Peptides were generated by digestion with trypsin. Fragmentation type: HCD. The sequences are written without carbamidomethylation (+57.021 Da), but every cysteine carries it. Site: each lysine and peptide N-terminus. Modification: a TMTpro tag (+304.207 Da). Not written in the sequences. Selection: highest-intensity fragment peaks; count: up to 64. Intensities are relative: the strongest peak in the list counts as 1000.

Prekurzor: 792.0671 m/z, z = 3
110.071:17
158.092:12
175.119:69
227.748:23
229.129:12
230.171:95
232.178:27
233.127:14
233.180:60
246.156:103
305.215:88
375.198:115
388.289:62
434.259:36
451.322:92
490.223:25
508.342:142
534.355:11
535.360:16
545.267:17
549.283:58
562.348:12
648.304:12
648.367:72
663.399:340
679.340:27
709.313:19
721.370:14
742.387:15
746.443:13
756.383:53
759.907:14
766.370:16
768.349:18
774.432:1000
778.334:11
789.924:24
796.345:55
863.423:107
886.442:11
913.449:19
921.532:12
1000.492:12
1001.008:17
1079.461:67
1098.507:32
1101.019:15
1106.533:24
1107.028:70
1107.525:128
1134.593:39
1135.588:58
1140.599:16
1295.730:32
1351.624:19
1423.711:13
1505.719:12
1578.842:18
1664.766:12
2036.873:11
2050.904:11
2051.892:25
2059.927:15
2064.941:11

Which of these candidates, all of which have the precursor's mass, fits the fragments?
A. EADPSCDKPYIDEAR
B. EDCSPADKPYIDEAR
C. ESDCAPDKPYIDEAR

Candidate B: EDCSPADKPYIDEAR. How many b and y ions does each candidate match? 13 for A, 19 for B and 16 for C.

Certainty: almost certain
What each peak is: [(158.092, "y(1)-NH3+"), (175.119, "y(1)+"), (229.129, "y(2)-NH3+"), (246.156, "y(2)+"), (305.215, "whole tag"), (375.198, "y(3)+"), (434.259, "b(1)+"), (490.223, "y(4)+"), (549.283, "b(2)+"), (648.367, "y(8)++"), (709.313, "b(3)+"), (756.383, "b(8)++"), (766.370, "y(6)+"), (768.349, "a(4)+"), (778.334, "b(4)-H2O+"), (789.924, "y(11)++"), (796.345, "b(4)+"), (863.423, "y(7)+"), (886.442, "b(10)++"), (913.449, "y(13)++"), (1000.492, "b(12)++"), (1079.461, "b(7)+"), (1295.730, "y(8)+"), (1578.842, "y(11)+")]